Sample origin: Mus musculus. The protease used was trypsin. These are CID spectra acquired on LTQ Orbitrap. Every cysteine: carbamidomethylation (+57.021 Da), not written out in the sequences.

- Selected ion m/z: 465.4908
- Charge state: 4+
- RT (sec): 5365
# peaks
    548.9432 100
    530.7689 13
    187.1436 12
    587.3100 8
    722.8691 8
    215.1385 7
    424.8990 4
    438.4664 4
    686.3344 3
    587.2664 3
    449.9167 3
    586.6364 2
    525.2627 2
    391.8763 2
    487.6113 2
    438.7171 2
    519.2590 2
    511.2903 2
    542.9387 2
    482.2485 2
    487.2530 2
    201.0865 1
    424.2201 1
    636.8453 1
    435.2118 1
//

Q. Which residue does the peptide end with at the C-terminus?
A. R, arginine.

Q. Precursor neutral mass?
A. Computed: 1857.934 Da. Method: (m/z − 1.00728) × 4.

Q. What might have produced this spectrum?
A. TLAEGDVLSFHHITYR 99%

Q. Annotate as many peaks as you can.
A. 187.14: a2; 201.09: int AE; 215.14: b2; 391.88: y9+++; 424.90: y10+++; 482.25: y12+++; 487.25: y7++; 525.26: y13+++; 530.77: y8++; 548.94: y14+++; 586.64: y15+++; 587.27: b6; 587.31: y9++; 636.85: y10++; 686.33: b7; 722.87: y12++

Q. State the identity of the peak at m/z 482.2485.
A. The ion y12+++ accounts for m/z 482.2485: the last 12 residues (GDVLSFHHITYR), charge 3+.